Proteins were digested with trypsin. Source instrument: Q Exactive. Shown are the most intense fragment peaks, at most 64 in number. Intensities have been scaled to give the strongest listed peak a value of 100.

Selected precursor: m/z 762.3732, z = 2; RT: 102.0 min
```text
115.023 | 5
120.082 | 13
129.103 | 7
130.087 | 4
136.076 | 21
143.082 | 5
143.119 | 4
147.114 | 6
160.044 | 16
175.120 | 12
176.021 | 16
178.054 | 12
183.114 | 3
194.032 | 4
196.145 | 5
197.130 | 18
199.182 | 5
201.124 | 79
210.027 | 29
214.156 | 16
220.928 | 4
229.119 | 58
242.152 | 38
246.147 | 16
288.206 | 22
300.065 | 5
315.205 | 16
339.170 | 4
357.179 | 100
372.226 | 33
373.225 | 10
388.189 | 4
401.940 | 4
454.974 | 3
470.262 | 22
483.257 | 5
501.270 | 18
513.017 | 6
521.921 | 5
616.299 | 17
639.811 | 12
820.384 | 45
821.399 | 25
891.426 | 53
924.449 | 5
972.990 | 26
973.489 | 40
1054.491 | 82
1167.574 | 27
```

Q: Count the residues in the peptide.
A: The peptide has 14 residues.

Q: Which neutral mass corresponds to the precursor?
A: 1522.732 Da = 2 × (m/z − 1.00728).

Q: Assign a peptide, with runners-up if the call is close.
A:
1) DIQIYAGFDEGPAK - 99%

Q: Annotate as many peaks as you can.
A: 147.114: y(1)+; 315.205: y(3)+; 372.226: y(4)+; 501.270: y(5)+; 616.299: y(6)+; 820.384: y(8)+; 891.426: y(9)+; 1054.491: y(10)+; 1167.574: y(11)+; 229.119: b(2)+; 357.179: b(3)+; 470.262: b(4)+; 129.103: y(1)-H2O+; 130.087: y(1)-NH3+; 483.257: y(5)-H2O+; 639.811: y(12)-NH3++; 339.170: b(3)-H2O+; 201.124: a(2)+; 214.156: int(IQ-CO); 242.152: int(IQ); 120.082: imm. F; 136.076: imm. Y